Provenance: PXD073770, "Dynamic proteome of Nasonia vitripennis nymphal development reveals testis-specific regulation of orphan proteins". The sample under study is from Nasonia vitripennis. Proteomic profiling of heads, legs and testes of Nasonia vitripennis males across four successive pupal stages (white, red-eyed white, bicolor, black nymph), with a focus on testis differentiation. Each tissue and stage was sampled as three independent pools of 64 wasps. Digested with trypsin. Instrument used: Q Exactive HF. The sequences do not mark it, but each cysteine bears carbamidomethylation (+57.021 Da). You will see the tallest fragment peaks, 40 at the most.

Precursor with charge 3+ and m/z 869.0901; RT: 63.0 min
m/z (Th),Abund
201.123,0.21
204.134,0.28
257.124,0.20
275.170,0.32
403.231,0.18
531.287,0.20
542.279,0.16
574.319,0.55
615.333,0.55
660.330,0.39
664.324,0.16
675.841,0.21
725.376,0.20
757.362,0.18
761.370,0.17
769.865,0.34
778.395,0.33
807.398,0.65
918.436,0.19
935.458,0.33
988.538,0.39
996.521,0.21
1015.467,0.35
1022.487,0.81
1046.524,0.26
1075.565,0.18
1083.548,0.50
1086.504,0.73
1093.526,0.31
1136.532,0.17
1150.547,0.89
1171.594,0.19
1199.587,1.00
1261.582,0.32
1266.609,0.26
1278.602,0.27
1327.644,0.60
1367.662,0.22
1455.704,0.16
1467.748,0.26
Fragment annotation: {"204.134": "y2", "275.170": "y3", "403.231": "y4", "531.287": "y5", "660.330": "y6", "807.398": "y7", "935.458": "y8", "1022.487": "y9", "1093.526": "y10", "1150.547": "y11", "1278.602": "y12", "201.123": "b2", "1015.467": "b9", "1086.504": "b10", "1199.587": "b11", "1327.644": "b12", "664.324": "b12^2+", "1455.704": "b13", "918.436": "y8-17", "1261.582": "y12-17", "1171.594": "a11", "257.124": "int. QQ"}
Putative peptide: LSELDDRADALQQGASQFEQQAGK, probability 99%
Elemental formula: C108H173N33O42
Precursor error: +2.6 ppm
Matched intensity: 63%
Bonds covered: 15 of 23
Measured neutral mass: 2604.248 Da